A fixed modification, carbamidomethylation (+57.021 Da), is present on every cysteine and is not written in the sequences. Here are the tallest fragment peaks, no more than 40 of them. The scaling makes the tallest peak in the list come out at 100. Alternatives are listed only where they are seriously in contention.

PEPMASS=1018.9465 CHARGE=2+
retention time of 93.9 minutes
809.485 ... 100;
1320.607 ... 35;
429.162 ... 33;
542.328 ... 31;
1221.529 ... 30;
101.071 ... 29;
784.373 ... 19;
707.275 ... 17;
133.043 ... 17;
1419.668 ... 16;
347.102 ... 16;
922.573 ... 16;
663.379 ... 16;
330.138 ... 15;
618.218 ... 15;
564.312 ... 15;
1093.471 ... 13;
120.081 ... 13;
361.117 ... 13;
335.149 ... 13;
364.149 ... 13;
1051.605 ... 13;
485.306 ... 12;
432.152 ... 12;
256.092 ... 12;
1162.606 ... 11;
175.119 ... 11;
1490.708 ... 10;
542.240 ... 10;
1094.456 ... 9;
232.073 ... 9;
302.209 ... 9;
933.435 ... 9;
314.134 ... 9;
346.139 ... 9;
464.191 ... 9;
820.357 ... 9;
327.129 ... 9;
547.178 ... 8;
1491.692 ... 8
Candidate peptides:
  DACAEAVVQCLINEECR, 99%
Chemical formula: C80H133N25O31S3
Calculated mass: 2035.8761 Da
Bonds covered: 12 of 16
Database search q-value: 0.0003
Taxon: Phaeodactylum tricornutum
Order not fixed by the main ion series: D1-C3, A4-E5, N13-E14
Peak identities:
imm Q: 101.071
imm C(cam): 133.043
y1: 175.119
y2: 335.149
b3: 347.102
int(CAE): 361.117
int(ACAE): 432.152
y3: 464.191
b5: 547.178
b6: 618.218
y5: 707.275
y6: 820.357
y7: 933.435
y8: 1093.471
y9: 1221.529
y10: 1320.607
y11: 1419.668
y12: 1490.708
Probably mixed in: NSQPTDDLLEIPGIGPAAVK [z=2] - b3 330.138, y5 485.306, y6 542.328, y9 809.485, y10 922.573, y11 1051.605

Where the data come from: organism=Phaeodactylum tricornutum. Digested with trypsin. MS2 spectra: HCD, acquired on Q Exactive HF.